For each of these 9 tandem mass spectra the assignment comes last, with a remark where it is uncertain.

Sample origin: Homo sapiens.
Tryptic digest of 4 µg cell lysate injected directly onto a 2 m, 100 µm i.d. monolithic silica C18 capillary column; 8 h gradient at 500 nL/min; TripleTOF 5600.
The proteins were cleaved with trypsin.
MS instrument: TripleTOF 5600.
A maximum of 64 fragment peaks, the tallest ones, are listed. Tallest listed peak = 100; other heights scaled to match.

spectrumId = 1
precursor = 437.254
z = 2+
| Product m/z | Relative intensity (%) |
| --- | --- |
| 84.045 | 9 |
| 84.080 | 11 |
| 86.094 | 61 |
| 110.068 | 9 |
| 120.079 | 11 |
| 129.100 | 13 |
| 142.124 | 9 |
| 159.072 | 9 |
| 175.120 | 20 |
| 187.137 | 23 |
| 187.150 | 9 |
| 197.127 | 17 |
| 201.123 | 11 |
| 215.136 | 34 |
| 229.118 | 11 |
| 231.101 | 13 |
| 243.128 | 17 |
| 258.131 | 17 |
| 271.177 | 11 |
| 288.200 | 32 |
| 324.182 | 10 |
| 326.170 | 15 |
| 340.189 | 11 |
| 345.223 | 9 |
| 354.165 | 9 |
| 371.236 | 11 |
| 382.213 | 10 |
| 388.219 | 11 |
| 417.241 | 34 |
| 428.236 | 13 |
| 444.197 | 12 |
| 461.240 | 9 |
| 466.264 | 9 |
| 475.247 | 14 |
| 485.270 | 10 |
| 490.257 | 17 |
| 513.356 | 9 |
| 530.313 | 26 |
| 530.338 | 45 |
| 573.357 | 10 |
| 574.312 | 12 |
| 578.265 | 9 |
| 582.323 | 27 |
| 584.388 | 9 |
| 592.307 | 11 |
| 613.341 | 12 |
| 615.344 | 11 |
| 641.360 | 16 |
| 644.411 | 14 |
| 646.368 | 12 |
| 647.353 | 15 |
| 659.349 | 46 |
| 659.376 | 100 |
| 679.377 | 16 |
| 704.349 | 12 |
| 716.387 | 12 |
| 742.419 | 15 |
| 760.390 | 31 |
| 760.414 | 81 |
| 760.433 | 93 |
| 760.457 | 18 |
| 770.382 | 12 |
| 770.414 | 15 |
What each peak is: 175.120 y1 +R; 288.200 y2 +L; 417.241 y3 +E; 530.338 y4 +I; 659.376 y5 +E; 760.414 y6 +T; 215.136 b2 +IT; 271.177 y2-17; 641.360 y5-18; 742.419 y6-18; 197.127 b2-18; 326.170 b3-18; 84.045 imm(E-18); 86.094 imm(L/I)
Candidate peptides:
1. ITEIELR (0.95)
Formula: C38H68N10O13; Backbone bonds with an ion: 6 of 6

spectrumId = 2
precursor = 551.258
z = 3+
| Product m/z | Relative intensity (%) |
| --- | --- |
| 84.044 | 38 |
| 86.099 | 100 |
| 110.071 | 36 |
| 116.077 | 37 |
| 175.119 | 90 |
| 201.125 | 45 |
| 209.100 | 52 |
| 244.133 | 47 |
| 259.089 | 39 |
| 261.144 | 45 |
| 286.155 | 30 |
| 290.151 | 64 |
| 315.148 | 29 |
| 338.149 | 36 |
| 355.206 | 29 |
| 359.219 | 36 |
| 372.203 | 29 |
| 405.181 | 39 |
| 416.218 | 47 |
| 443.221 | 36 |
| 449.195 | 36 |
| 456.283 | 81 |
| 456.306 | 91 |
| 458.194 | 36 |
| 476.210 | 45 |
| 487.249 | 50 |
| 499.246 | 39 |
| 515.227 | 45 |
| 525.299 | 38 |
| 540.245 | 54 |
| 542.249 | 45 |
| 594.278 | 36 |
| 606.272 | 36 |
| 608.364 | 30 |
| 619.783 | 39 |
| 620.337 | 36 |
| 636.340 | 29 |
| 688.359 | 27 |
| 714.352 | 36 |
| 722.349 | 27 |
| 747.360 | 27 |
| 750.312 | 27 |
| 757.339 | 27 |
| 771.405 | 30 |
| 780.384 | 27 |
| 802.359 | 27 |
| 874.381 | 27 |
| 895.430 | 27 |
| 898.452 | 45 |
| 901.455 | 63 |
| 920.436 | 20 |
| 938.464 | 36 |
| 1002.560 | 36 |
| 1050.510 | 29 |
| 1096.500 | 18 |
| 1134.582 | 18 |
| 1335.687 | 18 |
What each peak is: -
Candidate peptides: no confident match

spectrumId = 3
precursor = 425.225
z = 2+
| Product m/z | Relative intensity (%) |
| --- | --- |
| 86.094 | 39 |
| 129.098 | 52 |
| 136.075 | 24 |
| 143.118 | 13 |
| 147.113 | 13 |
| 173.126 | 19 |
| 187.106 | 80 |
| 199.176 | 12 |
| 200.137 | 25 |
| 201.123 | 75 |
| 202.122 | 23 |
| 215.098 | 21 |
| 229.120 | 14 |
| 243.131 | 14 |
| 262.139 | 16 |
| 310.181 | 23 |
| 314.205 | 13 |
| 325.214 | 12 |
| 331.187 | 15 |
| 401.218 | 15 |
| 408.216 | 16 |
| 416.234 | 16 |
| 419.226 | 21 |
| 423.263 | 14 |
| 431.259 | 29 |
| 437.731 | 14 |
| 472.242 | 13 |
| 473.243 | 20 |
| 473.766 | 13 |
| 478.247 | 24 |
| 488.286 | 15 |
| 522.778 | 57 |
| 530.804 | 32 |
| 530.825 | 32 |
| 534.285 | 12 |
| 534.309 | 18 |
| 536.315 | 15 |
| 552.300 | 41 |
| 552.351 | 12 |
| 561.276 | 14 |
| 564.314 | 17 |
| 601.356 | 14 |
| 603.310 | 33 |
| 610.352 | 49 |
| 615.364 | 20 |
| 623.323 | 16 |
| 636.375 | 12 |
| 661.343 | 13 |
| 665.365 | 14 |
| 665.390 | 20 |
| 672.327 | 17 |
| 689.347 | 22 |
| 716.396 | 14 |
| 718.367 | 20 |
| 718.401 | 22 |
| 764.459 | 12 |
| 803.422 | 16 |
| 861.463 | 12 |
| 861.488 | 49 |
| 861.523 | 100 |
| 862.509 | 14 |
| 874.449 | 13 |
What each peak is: -
Candidate peptides: no confident match

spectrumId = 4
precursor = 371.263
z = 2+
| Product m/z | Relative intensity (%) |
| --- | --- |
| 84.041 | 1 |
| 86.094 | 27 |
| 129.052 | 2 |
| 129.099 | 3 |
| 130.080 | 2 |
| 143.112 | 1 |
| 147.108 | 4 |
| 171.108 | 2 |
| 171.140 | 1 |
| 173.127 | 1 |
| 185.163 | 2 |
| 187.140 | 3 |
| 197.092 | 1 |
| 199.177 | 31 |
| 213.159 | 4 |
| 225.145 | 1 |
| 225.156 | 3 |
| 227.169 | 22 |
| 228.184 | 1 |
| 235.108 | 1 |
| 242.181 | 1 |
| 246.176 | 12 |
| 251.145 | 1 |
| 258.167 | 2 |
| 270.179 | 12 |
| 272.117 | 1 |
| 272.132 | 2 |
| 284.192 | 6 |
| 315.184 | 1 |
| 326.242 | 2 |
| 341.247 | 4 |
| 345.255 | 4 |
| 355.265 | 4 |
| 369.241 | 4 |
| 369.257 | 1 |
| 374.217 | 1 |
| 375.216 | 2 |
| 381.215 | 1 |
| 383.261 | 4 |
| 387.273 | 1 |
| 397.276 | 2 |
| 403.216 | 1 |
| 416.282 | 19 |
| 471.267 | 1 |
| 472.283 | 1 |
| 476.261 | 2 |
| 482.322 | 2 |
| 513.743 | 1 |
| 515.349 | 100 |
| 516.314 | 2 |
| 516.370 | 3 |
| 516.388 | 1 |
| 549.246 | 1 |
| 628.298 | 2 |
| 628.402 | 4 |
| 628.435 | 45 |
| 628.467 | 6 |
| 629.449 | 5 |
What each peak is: 246.176 y2 +VK; 416.282 y4 +AV; 515.349 y5 +V; 628.435 y6 +L; 227.169 b2 +IL; 326.242 b3 +V; 397.276 b4 +A; 129.099 y1-18; 199.177 a2; 185.163 LV-28 internal; 213.159 LV internal; 270.179 VAV internal; 284.192 LVA internal; 383.261 LVAV internal; 86.094 imm(L/I)
Candidate peptides:
1. ILVAVVK (0.65)

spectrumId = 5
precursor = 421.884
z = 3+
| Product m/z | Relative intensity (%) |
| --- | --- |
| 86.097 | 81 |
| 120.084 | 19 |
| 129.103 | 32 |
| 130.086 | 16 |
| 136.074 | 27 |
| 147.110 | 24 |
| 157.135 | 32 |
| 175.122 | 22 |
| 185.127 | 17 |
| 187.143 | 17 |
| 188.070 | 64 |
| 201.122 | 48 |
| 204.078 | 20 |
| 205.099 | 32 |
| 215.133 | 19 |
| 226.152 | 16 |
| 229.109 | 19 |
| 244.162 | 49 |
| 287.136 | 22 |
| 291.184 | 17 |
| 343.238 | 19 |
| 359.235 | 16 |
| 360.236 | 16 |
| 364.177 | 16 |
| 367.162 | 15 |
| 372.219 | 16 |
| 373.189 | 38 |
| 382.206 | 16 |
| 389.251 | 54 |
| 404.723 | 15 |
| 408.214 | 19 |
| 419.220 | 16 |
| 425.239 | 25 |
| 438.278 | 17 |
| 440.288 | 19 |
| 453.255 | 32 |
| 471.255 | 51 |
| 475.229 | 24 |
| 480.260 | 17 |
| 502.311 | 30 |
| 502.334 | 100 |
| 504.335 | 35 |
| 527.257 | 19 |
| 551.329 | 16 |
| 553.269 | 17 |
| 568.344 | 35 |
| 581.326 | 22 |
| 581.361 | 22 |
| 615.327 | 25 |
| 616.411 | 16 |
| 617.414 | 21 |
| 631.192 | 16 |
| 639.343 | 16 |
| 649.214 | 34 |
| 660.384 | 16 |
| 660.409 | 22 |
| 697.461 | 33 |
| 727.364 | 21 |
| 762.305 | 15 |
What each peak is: -
Candidate peptides: unknown

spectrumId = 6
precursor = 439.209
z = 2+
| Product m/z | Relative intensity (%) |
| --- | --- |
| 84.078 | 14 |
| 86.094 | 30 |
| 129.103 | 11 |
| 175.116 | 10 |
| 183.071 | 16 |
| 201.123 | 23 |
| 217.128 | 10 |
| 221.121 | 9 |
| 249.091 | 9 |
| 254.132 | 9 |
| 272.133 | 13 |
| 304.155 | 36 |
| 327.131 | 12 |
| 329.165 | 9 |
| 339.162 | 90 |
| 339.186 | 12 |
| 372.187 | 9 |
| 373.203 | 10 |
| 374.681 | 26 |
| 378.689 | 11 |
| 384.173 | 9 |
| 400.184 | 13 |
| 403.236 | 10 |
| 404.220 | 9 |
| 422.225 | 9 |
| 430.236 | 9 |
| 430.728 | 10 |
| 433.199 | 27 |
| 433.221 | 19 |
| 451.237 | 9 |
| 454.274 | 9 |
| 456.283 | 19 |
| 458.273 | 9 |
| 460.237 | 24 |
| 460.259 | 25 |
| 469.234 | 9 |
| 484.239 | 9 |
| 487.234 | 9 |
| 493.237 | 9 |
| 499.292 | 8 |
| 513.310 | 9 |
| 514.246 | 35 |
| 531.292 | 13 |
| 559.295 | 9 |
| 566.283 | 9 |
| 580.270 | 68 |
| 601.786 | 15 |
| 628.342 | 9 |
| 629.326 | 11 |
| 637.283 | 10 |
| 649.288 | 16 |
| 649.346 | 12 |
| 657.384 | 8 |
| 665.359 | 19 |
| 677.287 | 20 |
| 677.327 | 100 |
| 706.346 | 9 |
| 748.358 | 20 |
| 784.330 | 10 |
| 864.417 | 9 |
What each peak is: 175.116 y1 +R; 304.155 y2 +E; 433.199 y3 +E; 580.270 y4 +F; 677.327 y5 +P; 339.162 y5(2+); 748.358 y6 +A; 374.681 y6(2+); 183.071 b2-18
Candidate peptides:
1. (ac)-SAPFEER (0.70)

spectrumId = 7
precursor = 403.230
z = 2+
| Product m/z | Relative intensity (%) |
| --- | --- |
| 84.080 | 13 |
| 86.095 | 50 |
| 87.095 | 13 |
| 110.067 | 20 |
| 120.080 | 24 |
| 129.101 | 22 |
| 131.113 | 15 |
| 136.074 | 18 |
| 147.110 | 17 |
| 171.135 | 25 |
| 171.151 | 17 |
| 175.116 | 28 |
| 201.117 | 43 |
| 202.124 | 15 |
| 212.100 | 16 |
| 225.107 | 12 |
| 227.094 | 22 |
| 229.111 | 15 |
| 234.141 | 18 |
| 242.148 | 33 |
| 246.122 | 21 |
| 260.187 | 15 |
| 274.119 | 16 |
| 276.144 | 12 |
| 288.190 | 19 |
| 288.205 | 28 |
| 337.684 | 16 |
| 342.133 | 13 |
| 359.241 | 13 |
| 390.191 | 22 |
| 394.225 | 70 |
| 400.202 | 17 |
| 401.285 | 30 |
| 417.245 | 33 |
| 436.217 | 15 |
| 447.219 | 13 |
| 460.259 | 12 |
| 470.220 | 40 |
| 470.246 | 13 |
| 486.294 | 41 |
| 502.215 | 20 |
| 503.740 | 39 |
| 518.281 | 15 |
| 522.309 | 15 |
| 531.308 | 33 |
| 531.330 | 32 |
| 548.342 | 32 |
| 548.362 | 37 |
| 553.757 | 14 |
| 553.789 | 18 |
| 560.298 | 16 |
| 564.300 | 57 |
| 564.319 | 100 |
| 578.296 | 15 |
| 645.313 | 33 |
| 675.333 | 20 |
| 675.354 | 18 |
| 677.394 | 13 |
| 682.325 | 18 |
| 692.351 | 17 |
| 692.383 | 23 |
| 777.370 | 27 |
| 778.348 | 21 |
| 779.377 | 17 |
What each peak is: 175.116 y1 +R; 288.205 y2 +L; 417.245 y3 +E; 564.319 y4 +F; 692.383 y6 +AG; 242.148 b3 +LAG; 675.354 y6-17; 337.684 y6-18(2+); 394.225 precursor-18(2+); 86.095 imm(L/I); 120.080 imm(F)
Candidate peptides:
1. LAGFELR (0.40)
2. GAEFLLR (0.15)

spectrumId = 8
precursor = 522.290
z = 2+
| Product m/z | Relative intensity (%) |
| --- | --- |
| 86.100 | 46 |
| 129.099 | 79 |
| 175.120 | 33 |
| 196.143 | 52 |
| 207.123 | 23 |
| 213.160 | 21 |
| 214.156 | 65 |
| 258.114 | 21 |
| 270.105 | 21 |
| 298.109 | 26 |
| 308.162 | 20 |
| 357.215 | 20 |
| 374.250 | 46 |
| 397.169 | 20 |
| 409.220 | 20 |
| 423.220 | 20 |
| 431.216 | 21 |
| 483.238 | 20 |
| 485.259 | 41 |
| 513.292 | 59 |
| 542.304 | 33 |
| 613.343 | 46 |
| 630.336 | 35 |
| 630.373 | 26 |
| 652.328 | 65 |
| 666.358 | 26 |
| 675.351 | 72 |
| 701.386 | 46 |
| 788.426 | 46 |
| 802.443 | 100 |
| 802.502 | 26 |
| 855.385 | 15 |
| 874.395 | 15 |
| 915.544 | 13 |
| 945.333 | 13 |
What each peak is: -
Candidate peptides: unknown

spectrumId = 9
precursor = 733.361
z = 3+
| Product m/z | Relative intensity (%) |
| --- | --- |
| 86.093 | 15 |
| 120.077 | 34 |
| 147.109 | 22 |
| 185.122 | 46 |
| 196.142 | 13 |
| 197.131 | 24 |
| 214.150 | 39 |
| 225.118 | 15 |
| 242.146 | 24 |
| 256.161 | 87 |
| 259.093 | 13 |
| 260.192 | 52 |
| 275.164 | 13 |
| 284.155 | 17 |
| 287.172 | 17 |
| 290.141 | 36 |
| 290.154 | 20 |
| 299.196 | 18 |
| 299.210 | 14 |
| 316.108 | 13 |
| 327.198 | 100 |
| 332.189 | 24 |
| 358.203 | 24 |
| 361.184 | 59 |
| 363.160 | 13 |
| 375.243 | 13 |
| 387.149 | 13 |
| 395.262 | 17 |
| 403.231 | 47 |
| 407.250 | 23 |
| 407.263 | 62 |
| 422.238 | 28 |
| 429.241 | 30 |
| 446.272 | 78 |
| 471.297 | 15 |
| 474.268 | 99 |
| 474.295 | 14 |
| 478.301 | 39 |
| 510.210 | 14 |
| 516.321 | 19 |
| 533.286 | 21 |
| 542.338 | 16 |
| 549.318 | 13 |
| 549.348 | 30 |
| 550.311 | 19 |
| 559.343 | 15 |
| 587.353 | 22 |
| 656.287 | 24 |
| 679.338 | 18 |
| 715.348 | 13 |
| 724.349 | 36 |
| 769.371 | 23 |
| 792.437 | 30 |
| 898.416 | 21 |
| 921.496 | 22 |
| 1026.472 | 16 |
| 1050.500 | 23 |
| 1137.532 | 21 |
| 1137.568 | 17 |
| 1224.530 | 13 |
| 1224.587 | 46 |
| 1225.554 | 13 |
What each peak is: -
Candidate peptides: unassigned